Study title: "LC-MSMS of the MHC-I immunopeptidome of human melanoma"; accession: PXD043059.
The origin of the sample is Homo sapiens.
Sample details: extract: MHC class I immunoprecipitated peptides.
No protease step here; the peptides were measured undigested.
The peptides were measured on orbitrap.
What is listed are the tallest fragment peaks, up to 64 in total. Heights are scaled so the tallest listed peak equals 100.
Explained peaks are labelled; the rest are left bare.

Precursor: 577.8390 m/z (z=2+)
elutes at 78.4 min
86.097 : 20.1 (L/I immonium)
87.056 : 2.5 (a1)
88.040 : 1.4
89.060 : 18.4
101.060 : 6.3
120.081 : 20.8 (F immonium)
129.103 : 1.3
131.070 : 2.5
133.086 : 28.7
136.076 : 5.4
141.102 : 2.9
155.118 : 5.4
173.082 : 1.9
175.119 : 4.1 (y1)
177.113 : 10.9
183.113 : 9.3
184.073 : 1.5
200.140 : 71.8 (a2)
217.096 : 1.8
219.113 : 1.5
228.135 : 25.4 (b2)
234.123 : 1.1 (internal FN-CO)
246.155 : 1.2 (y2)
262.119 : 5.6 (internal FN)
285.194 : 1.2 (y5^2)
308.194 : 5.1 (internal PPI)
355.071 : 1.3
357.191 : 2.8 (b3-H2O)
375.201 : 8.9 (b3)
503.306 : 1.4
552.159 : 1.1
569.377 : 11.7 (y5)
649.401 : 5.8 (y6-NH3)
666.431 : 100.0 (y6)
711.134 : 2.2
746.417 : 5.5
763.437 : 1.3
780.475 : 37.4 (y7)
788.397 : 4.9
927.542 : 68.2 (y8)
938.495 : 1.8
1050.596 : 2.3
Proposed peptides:
* NIFNPPIIAR [99%]
Error: +2.3 ppm
Explained intensity: 76%
Cleavages seen: 6 of 9
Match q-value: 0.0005
Protein: Coagulation factor VIII (F8, P00451)
Protein positions: 2157-2166
Order not shown by the fragments: N1-I2, P6-I8